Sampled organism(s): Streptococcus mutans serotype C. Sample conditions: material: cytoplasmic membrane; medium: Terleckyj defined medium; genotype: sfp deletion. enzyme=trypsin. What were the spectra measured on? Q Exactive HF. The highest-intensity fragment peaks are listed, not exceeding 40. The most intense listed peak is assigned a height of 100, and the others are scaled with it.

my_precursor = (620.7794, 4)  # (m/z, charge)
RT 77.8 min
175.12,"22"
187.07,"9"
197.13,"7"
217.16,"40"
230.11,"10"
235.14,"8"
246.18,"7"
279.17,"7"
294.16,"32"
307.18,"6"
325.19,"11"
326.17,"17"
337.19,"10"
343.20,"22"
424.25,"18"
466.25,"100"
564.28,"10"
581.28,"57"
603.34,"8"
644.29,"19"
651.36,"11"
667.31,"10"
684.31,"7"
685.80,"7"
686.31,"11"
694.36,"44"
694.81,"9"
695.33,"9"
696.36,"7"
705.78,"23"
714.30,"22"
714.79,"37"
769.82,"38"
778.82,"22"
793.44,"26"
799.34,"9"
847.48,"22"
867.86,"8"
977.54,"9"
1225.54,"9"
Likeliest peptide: EGLMTTIHAYTGDQMVLDGPHR + a calcium ion in place of two protons (+37.947 Da) (site open) - 0.40
Marked peaks: y(1) at 175.12, y(4) at 466.25, y(5) at 581.28, y(6) at 694.36, y(7) at 793.44, y(14)^2+ at 799.34, y(15)^2+ at 867.86, b(2) at 187.07, b(13)^2+ at 714.79, b(14)^2+ at 778.82, b(13)-H2O^2+ at 705.78, b(14)-H2O^2+ at 769.82